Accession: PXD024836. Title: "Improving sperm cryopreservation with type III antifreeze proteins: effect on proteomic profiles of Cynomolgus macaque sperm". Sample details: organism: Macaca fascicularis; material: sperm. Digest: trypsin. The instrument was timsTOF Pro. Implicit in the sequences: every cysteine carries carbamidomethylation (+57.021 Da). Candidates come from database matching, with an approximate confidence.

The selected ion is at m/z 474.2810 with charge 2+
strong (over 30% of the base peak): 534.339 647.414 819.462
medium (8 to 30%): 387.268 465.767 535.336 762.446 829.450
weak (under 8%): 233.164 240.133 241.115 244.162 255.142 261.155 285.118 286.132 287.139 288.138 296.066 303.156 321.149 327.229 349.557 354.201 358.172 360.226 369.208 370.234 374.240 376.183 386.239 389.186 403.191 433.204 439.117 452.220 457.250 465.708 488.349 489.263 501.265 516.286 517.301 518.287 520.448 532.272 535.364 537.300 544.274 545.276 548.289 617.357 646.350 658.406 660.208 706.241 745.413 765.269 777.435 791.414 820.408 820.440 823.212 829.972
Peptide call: KGDIFLVR, probability 80%
Neutral mass: 946.547 Da
Assigned peaks:
387.27	y3
534.34	y4
647.41	y5
762.45	y6
819.46	y7
517.30	y4-NH3
745.41	y6-NH3
544.27	b5-NH3
465.77	parent-NH3++
360.23	int FLV
374.24	int IFL
376.18	int DIF
433.20	int GDIF